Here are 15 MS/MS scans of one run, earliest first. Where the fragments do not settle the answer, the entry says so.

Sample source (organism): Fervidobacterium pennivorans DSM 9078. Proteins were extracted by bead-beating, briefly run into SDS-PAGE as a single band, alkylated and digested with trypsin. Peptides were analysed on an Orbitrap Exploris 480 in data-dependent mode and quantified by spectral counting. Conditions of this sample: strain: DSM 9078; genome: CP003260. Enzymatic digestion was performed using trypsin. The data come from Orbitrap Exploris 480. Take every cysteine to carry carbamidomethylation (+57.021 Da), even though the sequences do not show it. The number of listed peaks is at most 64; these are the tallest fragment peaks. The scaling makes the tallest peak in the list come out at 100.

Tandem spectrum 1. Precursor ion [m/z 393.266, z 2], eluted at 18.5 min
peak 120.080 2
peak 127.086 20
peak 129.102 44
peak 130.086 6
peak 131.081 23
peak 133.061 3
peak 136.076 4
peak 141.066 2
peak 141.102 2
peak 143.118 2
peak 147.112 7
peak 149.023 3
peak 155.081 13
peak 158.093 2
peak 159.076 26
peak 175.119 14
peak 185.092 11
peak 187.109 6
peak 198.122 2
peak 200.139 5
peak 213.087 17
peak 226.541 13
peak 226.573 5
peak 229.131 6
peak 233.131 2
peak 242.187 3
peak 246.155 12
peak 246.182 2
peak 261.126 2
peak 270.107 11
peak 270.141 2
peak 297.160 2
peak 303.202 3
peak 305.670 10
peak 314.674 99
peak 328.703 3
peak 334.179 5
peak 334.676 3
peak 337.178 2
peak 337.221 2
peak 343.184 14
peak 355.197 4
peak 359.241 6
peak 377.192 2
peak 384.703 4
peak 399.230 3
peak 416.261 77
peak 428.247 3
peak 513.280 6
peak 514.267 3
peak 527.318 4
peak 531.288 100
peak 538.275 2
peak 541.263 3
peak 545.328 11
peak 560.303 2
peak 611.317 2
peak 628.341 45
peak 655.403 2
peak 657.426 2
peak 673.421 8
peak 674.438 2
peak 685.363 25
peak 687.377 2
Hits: no reliable match
Measured neutral mass: 784.517 Da
A peptide near this m/z would explain some peaks: TGPDGIAR (2+, m/z 393.71): 159.076 (b2), 175.119 (y1), 246.155 (y2), 359.241 (y3), 416.261 (y4), 531.288 (y5), 541.263 (b6), 628.341 (y6), 685.363 (y7)

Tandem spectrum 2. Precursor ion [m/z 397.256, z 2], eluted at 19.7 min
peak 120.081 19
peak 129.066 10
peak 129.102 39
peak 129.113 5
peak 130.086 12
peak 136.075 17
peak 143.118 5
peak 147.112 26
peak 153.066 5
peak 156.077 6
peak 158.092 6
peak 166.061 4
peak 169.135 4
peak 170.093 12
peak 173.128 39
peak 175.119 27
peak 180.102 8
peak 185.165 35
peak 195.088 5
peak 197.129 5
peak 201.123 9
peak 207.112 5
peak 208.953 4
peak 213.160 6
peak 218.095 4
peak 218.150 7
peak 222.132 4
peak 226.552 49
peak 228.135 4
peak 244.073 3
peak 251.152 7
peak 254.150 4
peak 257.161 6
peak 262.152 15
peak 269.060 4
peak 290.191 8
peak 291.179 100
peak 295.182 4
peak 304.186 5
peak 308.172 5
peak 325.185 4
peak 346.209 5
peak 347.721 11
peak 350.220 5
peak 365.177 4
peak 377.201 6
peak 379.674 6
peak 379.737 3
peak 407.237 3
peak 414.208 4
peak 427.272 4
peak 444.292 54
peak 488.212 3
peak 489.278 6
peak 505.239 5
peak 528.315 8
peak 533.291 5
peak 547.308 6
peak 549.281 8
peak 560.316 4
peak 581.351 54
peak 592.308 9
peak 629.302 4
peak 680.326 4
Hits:
* VIHGIVR [fair, 65%]
Measured neutral mass: 792.497 Da
Ion assignments: 129.113 (Imm-R), 158.092 (y1-17), 175.119 (y1), 185.165 (a2), 195.088 (int(HG)), 213.160 (b2), 251.152 (int(IH)), 257.161 (y2-17), 291.179 (y5^2), 308.172 (int(IHG)), 347.721 (y6^2), 350.220 (b3), 407.237 (b4), 444.292 (y4), 581.351 (y5)

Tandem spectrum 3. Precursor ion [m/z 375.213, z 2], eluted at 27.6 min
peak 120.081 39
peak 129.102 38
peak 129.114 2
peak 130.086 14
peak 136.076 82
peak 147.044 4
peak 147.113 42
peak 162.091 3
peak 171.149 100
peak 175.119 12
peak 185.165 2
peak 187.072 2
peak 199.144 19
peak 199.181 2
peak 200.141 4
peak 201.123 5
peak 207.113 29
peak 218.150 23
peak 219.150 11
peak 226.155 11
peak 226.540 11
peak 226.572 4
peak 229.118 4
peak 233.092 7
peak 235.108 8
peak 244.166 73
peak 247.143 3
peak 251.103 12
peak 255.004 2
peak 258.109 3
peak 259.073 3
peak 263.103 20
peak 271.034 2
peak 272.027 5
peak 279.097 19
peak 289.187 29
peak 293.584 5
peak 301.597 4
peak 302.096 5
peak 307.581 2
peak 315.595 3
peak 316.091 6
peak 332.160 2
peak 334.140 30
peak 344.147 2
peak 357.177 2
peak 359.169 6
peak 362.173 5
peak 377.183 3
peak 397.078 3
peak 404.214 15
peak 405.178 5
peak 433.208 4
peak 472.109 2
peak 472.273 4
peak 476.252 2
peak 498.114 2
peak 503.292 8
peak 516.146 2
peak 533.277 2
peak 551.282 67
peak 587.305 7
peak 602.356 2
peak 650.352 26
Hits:
* VVFDAAK [firm, 98%]
Share of listed intensity explained: 59%; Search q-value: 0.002; Measured neutral mass: 748.411 Da; Order not fixed by the main ion series: none
Ion assignments: 120.081 (Imm-F), 129.102 (y1-18), 130.086 (y1-17), 147.113 (y1), 171.149 (a2), 187.072 (int(DA)), 199.144 (b2), 200.141 (y2-18), 201.123 (y2-17), 218.150 (y2), 219.150 (int(VF-28)), 235.108 (int(FD-28)), 247.143 (int(VF)), 258.109 (int(DAA)), 263.103 (int(FD)), 289.187 (y3), 334.140 (int(FDA)), 362.173 (int(VFD)), 404.214 (y4), 405.178 (int(FDAA)), 433.208 (int(VFDA)), 551.282 (y5), 650.352 (y6)

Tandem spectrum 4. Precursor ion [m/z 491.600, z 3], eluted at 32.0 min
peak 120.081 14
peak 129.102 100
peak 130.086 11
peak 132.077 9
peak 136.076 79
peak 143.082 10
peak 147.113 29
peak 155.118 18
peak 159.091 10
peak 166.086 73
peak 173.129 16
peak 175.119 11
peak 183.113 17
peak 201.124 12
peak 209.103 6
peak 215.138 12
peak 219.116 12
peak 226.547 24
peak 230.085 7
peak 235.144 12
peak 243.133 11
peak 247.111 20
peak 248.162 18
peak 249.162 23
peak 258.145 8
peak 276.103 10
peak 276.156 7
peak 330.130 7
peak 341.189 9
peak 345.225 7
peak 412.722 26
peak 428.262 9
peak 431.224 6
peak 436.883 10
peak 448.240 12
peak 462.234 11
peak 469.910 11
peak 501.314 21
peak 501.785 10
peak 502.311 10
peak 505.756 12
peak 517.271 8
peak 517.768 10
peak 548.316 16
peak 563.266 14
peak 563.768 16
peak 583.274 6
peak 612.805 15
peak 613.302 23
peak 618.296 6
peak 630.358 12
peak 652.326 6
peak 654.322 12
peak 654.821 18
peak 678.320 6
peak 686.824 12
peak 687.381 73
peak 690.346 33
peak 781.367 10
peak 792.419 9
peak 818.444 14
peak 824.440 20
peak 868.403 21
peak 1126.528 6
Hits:
* VYDPGGINTGVKPR [tentative, 40%]
Measured neutral mass: 1471.778 Da
Ion assignments: 136.076 (Imm-Y), 175.119 (y1), 235.144 (a2), 548.316 (y11^2)

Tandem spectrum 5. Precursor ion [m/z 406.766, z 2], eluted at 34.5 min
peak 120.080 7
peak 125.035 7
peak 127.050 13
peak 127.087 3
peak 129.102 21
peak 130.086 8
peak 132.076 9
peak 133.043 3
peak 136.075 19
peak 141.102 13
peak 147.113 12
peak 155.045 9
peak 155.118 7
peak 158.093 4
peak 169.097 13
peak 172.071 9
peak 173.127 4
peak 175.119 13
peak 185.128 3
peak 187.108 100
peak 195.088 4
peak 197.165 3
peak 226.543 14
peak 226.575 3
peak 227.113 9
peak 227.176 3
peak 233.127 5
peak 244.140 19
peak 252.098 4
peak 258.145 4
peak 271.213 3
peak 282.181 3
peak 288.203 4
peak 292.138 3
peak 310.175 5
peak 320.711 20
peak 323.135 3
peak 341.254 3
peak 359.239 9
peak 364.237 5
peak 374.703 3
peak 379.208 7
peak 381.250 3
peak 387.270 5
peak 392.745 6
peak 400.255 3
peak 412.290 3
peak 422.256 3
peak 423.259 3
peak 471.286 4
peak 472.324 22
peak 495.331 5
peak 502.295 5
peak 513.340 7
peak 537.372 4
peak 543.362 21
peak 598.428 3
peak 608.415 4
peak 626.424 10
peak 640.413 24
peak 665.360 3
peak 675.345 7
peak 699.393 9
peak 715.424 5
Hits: unidentified
Measured neutral mass: 811.517 Da

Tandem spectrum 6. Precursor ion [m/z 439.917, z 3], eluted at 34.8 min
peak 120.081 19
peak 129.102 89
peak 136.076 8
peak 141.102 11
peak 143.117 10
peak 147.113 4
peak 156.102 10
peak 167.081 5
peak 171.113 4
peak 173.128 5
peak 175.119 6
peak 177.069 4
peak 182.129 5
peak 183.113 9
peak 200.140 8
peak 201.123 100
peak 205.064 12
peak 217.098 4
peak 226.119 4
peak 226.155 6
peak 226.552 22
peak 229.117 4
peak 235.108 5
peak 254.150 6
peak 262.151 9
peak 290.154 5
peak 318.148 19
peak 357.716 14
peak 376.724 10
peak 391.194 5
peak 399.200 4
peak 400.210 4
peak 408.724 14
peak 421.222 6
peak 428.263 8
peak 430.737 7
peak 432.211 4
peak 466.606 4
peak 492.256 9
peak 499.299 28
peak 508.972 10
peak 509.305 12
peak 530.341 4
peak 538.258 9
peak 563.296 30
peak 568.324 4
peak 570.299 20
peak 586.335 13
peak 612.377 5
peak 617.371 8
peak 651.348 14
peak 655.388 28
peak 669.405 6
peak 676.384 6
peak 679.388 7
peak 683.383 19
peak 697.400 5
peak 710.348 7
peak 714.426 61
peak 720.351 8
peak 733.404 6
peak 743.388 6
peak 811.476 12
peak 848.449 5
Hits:
* AVSIVKSELESR [fair, 70%]
Measured neutral mass: 1316.729 Da
Ion assignments: 143.117 (a2), 171.113 (b2), 175.119 (y1), 262.151 (y2), 391.194 (y3), 720.351 (y6), 848.449 (y7)
Likely interfering peptide: M[Oxidation]GIAAVM[Oxidation]R (2+, m/z 440.72): 205.064 (b2), 318.148 (b3), 421.222 (y3), 563.296 (y5), 676.384 (y6), 733.404 (y7)

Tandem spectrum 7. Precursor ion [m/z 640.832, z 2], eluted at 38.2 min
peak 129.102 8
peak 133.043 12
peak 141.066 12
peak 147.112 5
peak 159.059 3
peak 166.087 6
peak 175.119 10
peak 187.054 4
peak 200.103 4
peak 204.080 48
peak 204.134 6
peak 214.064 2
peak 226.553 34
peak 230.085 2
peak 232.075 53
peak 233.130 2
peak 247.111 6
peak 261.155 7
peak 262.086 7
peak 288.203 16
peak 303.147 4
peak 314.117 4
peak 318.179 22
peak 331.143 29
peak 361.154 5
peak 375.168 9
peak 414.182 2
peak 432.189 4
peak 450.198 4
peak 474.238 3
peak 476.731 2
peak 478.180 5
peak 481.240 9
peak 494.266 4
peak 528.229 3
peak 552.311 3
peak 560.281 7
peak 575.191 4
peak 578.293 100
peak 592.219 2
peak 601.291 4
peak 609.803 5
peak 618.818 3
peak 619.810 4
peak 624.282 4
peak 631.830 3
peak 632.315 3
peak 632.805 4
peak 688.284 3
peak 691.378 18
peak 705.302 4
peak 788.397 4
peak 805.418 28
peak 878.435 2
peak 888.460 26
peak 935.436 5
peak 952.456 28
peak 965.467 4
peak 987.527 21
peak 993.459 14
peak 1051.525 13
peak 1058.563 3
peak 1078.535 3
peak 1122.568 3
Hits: none found
Measured neutral mass: 1279.649 Da
A peptide near this m/z would explain some peaks: CAVM[Oxidation]NLPYGGGK (2+, m/z 641.80): 147.112 (y1), 204.134 (y2), 232.075 (b2), 261.155 (y3), 318.179 (y4), 331.143 (b3), 478.180 (b4), 481.240 (y5), 578.293 (y6), 592.219 (b5), 691.378 (y7), 705.302 (b6), 805.418 (y8), 952.456 (y9), 1051.525 (y10), 1122.568 (y11)

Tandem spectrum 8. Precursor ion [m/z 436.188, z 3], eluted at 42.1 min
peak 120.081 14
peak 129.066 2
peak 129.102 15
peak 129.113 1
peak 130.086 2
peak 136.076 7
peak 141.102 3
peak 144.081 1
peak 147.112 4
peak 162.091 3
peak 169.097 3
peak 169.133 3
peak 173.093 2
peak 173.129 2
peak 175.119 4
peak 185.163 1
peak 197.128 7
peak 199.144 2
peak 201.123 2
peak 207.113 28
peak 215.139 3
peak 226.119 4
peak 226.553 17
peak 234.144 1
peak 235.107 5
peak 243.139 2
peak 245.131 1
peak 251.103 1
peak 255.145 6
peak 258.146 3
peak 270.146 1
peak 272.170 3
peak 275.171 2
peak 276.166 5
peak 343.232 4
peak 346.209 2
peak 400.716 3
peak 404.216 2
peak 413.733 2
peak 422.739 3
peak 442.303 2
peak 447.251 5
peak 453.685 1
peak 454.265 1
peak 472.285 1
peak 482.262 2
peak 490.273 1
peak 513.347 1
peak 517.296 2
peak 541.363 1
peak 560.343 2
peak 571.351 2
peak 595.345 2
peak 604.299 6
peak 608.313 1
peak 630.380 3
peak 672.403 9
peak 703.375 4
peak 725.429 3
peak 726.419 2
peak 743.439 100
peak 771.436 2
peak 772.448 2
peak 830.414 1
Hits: unknown
Measured neutral mass: 1305.542 Da

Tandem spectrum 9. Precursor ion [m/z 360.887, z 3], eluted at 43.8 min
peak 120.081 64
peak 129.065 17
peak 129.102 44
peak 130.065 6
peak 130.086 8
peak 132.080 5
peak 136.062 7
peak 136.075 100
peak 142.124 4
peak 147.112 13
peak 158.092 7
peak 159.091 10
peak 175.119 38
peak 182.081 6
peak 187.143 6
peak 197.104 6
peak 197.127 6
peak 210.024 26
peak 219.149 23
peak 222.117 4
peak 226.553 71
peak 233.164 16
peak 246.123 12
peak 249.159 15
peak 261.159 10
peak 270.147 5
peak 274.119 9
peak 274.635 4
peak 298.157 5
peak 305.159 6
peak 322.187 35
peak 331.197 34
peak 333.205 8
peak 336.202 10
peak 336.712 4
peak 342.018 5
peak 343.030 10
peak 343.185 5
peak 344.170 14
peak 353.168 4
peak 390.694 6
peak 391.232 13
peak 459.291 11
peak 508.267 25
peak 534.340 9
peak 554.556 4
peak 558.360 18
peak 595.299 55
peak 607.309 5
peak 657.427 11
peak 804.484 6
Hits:
* YLFVVKPSK [firm, 98%]
Share of listed intensity explained: 38%; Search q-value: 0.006; Measured neutral mass: 1079.639 Da; Order not fixed by the main ion series: Y1-F3, P7-S8
Ion assignments: 120.081 (Imm-F), 129.102 (y1-18), 130.086 (y1-17), 136.075 (Imm-Y), 147.112 (y1), 249.159 (a2), 331.197 (y3), 459.291 (y4), 558.360 (y5), 657.427 (y6)

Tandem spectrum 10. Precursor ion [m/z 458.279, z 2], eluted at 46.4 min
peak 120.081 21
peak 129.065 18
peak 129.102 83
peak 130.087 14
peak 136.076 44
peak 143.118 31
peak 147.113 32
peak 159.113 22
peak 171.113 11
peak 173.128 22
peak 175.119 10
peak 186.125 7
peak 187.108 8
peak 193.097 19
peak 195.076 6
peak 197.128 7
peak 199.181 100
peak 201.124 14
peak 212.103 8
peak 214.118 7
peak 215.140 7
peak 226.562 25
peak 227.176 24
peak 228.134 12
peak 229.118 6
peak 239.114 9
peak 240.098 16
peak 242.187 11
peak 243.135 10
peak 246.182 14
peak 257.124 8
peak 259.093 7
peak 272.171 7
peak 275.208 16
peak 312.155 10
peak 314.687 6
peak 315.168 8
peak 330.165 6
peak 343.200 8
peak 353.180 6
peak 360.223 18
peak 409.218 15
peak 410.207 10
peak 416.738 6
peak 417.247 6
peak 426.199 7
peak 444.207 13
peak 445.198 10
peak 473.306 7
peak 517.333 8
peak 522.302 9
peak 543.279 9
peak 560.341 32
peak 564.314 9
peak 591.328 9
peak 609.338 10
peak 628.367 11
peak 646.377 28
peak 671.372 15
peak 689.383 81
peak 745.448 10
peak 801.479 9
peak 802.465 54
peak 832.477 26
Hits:
* ILESLNVK [firm, 99%]
Share of listed intensity explained: 47%; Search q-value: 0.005; Measured neutral mass: 914.543 Da; Order not fixed by the main ion series: none
Ion assignments: 129.102 (y1-18), 130.087 (y1-17), 147.113 (y1), 199.181 (a2), 227.176 (b2), 246.182 (y2), 312.155 (int(LES-18)), 315.168 (int(SLN)), 330.165 (int(LES)), 343.200 (y3-17), 360.223 (y3), 444.207 (int(ESLN)), 473.306 (y4), 560.341 (y5), 671.372 (y6-18), 689.383 (y6), 802.465 (y7)

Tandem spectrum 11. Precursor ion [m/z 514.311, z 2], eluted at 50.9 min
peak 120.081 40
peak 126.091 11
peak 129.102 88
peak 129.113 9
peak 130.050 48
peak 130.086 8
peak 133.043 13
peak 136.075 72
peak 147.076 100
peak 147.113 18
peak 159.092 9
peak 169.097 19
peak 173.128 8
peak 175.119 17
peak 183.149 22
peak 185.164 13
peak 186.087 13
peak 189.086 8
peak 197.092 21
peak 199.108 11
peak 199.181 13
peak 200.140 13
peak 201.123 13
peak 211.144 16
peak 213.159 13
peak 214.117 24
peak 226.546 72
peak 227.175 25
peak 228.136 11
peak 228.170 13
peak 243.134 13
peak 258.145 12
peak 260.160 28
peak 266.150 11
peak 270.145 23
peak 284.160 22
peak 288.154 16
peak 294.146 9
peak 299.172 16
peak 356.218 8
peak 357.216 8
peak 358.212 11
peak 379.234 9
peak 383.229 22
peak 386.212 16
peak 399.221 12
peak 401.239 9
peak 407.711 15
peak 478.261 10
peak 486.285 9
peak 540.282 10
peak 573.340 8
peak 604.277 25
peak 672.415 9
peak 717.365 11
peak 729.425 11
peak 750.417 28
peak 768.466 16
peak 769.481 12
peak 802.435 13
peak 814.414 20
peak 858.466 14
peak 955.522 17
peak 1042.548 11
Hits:
* EILVISTPR [tentative, 40%]
Measured neutral mass: 1026.607 Da
Ion assignments: 129.113 (Imm-R), 175.119 (y1), 243.134 (b2), 356.218 (b3), 573.340 (y5), 768.466 (y7-17)

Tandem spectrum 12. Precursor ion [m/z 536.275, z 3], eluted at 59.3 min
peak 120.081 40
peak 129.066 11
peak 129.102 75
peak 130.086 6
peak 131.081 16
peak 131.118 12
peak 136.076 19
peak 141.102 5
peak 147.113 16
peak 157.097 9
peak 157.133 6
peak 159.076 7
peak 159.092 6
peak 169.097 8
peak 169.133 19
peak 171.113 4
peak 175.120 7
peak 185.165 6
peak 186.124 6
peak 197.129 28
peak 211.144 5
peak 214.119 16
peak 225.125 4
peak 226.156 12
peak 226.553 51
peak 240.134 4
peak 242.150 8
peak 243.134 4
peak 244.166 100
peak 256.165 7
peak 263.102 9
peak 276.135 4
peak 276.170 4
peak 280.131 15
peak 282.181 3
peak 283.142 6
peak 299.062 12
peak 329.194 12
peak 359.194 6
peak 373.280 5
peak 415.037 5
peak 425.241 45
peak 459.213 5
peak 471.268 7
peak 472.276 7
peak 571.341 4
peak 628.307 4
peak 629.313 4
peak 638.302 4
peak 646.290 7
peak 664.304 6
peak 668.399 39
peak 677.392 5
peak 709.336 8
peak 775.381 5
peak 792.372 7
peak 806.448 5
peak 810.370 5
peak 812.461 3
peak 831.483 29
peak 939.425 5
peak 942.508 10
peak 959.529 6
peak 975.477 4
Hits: no confident match
Measured neutral mass: 1605.803 Da

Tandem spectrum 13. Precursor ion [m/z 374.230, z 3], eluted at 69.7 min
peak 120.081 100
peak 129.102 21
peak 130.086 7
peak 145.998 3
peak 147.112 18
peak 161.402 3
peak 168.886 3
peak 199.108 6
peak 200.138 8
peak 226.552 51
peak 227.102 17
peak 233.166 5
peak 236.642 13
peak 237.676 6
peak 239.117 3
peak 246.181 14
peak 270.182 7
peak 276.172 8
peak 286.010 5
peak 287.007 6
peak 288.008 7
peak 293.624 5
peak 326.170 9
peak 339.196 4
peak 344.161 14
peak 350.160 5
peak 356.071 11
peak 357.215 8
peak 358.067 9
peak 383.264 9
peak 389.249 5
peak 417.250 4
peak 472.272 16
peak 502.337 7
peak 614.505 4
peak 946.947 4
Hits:
* FKLIFPEVK [good, 90%]
Share of listed intensity explained: 59%; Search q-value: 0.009; Measured neutral mass: 1119.668 Da; Order not fixed by the main ion series: F1-K2, P6-E7
Ion assignments: 120.081 (Imm-F), 129.102 (y1-18), 130.086 (y1-17), 147.112 (y1), 199.108 (int(PE-28)), 227.102 (int(PE)), 236.642 (y4^2), 246.181 (y2), 276.172 (b2), 326.170 (int(PEV)), 357.215 (y3-18), 389.249 (b3), 472.272 (y4), 502.337 (b4)

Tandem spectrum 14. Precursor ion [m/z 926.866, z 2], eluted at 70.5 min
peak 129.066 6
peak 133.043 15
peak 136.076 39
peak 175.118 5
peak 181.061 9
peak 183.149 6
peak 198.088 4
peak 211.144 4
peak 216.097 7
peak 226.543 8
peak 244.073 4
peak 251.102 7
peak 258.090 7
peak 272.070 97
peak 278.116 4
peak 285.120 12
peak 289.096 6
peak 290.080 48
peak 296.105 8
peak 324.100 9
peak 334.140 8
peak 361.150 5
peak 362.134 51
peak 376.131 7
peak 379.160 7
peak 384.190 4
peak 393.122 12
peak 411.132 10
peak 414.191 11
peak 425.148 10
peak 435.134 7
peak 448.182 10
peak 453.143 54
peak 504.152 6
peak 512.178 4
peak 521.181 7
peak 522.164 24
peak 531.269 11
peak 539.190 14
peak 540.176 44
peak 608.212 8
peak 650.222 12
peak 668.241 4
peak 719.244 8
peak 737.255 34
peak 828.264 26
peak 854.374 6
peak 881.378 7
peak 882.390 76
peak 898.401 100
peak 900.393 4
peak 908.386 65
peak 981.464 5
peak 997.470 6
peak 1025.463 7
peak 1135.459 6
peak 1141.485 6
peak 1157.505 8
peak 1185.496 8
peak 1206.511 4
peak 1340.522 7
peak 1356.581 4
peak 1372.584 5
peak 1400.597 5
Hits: no confident match
Measured neutral mass: 1851.717 Da

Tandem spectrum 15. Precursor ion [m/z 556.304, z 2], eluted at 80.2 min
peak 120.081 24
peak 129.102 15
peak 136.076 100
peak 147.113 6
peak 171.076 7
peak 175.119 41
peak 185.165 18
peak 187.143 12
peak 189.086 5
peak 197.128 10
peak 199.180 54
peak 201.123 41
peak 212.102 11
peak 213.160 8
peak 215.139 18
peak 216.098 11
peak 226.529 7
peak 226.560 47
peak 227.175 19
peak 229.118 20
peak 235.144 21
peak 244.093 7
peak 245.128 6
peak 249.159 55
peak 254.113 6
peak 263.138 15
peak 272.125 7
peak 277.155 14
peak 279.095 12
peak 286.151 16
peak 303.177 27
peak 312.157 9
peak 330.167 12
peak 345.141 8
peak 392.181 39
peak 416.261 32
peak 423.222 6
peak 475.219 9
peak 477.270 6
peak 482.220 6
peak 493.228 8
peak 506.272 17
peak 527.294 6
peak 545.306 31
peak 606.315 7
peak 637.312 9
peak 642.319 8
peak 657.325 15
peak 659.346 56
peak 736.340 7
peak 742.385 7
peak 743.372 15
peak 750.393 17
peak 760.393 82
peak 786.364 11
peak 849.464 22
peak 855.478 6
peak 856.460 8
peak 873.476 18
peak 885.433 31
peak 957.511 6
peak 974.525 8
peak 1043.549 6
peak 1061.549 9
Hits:
* LIVESFFEK [fair, 80%]
* YVVLMPFSR [speculative, 5%]
Measured neutral mass: 1110.593 Da
Ion assignments for the first candidate: 120.081 (Imm-F), 129.102 (y1-18), 147.113 (y1), 199.180 (a2), 227.175 (b2), 423.222 (y3), 657.325 (y5), 786.364 (y6), 885.433 (y7)